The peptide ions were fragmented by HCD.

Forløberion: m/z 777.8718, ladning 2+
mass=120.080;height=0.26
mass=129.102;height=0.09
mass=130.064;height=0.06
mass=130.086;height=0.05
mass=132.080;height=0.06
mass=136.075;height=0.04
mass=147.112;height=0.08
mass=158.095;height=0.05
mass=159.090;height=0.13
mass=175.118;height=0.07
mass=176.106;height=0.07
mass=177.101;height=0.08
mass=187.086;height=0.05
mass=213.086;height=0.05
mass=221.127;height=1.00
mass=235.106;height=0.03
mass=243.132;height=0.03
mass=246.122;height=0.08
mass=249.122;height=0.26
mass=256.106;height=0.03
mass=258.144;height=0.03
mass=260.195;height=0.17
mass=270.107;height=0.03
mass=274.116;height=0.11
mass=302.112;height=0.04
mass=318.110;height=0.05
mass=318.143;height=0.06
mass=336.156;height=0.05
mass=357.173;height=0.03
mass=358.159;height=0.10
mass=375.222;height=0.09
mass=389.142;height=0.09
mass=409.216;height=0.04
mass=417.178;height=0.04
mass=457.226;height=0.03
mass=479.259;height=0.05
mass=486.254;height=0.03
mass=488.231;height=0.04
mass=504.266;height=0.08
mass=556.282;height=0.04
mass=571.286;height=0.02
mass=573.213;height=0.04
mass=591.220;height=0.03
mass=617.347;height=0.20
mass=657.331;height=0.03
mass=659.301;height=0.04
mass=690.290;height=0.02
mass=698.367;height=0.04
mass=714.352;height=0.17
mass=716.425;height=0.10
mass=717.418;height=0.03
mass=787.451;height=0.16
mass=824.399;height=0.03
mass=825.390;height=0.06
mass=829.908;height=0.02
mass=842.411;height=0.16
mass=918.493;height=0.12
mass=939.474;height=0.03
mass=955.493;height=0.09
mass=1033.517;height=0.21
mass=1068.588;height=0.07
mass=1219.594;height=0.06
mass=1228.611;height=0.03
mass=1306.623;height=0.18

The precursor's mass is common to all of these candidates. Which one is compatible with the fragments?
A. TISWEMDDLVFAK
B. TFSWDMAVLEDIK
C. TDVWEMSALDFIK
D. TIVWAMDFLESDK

Choose B, TFSWDMAVLEDIK.

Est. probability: 0.99
Ions assigned:
120.080 → imm(F)
129.102 → y1-18
130.086 → y1-17
147.112 → y1
159.090 → imm(W)
221.127 → a2
235.106 → int. FS
243.132 → int. LE
246.122 → int. SW-28
249.122 → b2
256.106 → int. SW-18
260.195 → y2
274.116 → int. SW
302.112 → int. WD
318.110 → int. DMA
318.143 → b3-18
336.156 → b3
358.159 → int. LED
375.222 → y3
389.142 → int. SWD
417.178 → int. DMAV
457.226 → int. VLED
486.254 → y4-18
504.266 → y4
617.347 → y5
787.451 → y7
918.493 → y8
1033.517 → y9
1219.594 → y10
1306.623 → y11